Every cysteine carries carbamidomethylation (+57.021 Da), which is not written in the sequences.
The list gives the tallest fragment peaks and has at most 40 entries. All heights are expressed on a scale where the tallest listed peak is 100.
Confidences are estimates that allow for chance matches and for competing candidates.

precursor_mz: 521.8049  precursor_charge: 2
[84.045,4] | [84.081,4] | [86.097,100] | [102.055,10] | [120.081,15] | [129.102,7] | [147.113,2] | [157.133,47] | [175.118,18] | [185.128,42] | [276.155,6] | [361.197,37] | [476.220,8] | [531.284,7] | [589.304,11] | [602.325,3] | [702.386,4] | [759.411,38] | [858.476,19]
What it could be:
- ALVGLLDWR	near certain
Modified residues: none; Theoretical neutral mass: 1041.5971 Da; Precursor error: -1.8 ppm; Explained intensity: 85%; Protein match: Glutathione hydrolase proenzyme (PP_3535, Q88H30); Residues: 513-521; Protein's organism: Pseudomonas putida
Labelled peaks:
86.097 → imm. L/I
157.133 → a2
175.118 → y1
185.128 → b2
361.197 → y2
476.220 → y3
589.304 → y4
702.386 → y5
759.411 → y6
858.476 → y7

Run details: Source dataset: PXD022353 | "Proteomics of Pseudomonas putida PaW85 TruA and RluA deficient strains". The sample was obtained from Pseudomonas putida KT2440. Sample details: strain: PaW85 (KT2440 isogenic); material: whole cells; genotype: rluA deletion; medium: M9 glucose + casamino acids; time: mid-log phase. Proteins were proteolysed with trypsin. Instrument for these spectra: LTQ Orbitrap XL.